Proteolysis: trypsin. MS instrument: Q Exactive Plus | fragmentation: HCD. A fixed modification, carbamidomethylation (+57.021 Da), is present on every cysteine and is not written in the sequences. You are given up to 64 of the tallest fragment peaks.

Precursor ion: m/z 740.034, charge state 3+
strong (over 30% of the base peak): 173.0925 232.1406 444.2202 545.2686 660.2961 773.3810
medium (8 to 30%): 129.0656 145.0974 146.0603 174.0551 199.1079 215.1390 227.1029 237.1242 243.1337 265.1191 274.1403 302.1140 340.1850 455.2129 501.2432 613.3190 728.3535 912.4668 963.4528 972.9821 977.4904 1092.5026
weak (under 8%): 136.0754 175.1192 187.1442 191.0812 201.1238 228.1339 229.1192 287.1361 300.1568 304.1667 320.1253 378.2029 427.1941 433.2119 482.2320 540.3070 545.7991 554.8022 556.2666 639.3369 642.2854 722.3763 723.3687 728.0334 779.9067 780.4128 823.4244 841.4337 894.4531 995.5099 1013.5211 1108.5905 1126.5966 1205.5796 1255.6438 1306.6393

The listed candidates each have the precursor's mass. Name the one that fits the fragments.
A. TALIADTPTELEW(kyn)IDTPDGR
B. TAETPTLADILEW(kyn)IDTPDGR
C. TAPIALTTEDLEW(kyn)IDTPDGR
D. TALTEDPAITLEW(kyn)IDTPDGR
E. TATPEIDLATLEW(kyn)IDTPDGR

It's E: TATPEIDLATLEW(kyn)IDTPDGR.

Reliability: probable
Ions assigned: {"660.30": "y6", "545.27": "y5", "232.14": "y2", "773.38": "y7", "173.09": "b2", "444.22": "y4", "145.10": "a2", "227.10": "PE internal", "963.45": "y8", "274.14": "b3", "455.21": "PEID internal", "1092.50": "y9", "972.98": "y17²⁺", "340.19": "PEI internal", "728.35": "b7", "199.11": "TP internal", "215.14": "TL internal", "302.11": "EW(kyn)-H2O internal", "243.13": "EI internal", "613.32": "b6", "912.47": "b9", "894.45": "b9-H2O", "320.13": "EW(kyn) internal", "995.51": "b10-H2O", "229.12": "ID internal", "823.42": "b8-H2O", "482.23": "y8²⁺", "1108.59": "b11-H2O", "201.12": "ID-CO internal", "841.43": "b8", "175.12": "y1", "642.29": "y6-H2O", "1205.58": "y10", "427.19": "y4-NH3", "187.14": "TL-CO internal", "433.21": "LEW(kyn) internal", "639.34": "PEIDLA internal", "1255.64": "b12", "1126.60": "b11", "300.16": "DLA internal", "304.17": "W(kyn)I internal", "1306.64": "y11", "1013.52": "b10"}